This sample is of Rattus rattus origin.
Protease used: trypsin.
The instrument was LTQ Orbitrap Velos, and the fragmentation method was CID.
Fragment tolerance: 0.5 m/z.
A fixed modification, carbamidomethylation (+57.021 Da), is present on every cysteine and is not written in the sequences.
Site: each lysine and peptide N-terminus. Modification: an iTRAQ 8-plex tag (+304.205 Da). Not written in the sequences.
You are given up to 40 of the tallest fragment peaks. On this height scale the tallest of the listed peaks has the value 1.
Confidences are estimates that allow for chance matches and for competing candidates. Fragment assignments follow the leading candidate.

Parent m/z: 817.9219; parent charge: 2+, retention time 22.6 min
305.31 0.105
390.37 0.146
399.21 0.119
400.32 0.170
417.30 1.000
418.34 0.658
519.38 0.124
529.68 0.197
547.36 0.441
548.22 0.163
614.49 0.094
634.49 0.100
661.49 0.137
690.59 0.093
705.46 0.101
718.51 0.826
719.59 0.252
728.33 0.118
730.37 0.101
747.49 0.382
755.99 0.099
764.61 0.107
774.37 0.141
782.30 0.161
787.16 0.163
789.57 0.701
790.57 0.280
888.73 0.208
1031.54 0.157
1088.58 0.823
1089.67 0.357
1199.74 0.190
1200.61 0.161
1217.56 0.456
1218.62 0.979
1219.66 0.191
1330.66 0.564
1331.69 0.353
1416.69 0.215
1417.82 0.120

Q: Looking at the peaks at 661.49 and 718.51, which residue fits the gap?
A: Gap: 57.02 | Match: glycine (G) | Residue mass: 57.02

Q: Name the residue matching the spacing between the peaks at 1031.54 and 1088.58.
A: Here the gap is 57.04, a match for glycine (G) with its residue mass of 57.02.

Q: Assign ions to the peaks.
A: y4 417.30, y7 +SQD 747.49, y11 1031.54, y12 +G 1088.58, y13 +E 1217.56, b2 +LE 547.36, b4 +GG 661.49, b5 +G 718.51, b10 1218.62, y4-H2O 399.21, y4-NH3 400.32, y7-NH3 730.37, a1 390.37, a2 519.38, a6 789.57, b2 isotope 548.22, b5 isotope 719.59, y12 isotope 1089.67, b10 isotope 1219.66

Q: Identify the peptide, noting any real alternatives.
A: LEGGGVASQDQGGR
Confidence in the match: confident

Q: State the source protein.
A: Scaffold attachment factor B2 (Safb2, A0A8I6AJV7, Rattus norvegicus), residues 965 to 978.

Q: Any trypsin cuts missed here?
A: None present.

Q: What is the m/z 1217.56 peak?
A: Assignment for m/z 1217.56: y13, i.e. the last 13 residues (EGGGVASQDQGGR), charge 1+.

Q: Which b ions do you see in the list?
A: b2, b4, b5 and b10.